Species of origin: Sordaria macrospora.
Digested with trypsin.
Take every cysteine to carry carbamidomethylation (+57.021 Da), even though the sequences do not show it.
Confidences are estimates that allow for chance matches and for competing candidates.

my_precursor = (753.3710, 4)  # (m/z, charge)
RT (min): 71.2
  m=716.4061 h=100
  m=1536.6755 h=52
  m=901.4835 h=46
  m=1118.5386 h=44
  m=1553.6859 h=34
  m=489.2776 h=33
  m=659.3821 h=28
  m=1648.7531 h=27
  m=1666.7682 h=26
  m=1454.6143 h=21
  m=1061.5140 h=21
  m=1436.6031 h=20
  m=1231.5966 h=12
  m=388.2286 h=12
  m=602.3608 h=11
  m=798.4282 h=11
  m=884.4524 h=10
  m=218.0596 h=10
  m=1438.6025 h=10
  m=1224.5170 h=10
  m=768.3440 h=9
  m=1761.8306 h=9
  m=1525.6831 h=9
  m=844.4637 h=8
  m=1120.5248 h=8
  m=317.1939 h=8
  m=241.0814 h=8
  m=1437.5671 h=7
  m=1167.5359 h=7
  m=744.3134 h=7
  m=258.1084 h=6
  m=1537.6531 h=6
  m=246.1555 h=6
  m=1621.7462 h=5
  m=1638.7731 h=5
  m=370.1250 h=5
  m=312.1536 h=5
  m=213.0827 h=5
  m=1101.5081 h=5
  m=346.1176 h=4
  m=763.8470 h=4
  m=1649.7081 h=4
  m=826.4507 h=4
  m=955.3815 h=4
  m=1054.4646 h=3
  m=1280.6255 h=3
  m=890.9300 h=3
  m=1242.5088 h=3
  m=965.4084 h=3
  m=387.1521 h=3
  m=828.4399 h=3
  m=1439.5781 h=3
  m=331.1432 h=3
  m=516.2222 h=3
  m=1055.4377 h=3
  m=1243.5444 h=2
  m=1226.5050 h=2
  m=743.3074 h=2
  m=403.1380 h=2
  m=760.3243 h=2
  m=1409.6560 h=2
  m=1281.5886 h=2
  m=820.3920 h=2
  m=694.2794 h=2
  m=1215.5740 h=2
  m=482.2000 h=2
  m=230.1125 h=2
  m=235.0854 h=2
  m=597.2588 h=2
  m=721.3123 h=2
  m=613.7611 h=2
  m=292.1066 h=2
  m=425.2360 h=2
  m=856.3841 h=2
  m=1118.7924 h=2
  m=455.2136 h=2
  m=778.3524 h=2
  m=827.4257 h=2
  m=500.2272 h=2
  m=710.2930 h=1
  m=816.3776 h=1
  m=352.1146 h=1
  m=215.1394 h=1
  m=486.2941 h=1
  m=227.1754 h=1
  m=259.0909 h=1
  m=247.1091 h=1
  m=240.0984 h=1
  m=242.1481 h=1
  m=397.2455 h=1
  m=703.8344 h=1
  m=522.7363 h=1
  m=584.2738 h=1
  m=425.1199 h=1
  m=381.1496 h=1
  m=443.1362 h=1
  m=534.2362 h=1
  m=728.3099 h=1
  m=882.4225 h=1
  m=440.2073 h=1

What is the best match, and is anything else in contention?
QEEINFTNHEPDVLILGCGQGGLTAAAR, almost certain

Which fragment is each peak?
215.1394	int(LT)
218.0596	int(GC)
227.1754	int(LI)
230.1125	a2
240.0984	b2-H2O
241.0814	b2-NH3
246.1555	y2
258.1084	b2
259.0909	int(EE)
312.1536	int(PDV)
317.1939	y3
331.1432	int(LGC)
346.1176	int(CGQ)
370.1250	b3-NH3
381.1496	int(NHE)
387.1521	b3
388.2286	y4
403.1380	int(GCGQ)
425.2360	int(PDVL)
482.2000	int(TNHE)
489.2776	y5
500.2272	int(FTNH)
602.3608	y6
659.3821	y7
716.4061	y8
744.3134	b6-NH3
768.3440	b13-H2O^2
826.4507	y9-H2O
844.4637	y9
884.4524	y10-NH3
901.4835	y10
1061.5140	y11
1101.5081	y12-NH3
1118.5386	y12
1167.5359	b21-H2O^2
1224.5170	b10-H2O
1436.6031	b12-H2O
1454.6143	b12
1525.6831	a13
1553.6859	b13
1638.7731	a14
1648.7531	b14-H2O
1666.7682	b14
1761.8306	b15-H2O

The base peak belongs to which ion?
The ion y8 gives the peak at m/z 716.4061; it corresponds to the last 8 residues (GGLTAAAR), charge 1+.

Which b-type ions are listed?
b2, b3, b12, b13 and b14.

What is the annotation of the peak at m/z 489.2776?
What appears at m/z 489.2776 is y5, namely the last 5 residues (TAAAR), charge 1+.

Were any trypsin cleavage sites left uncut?
None.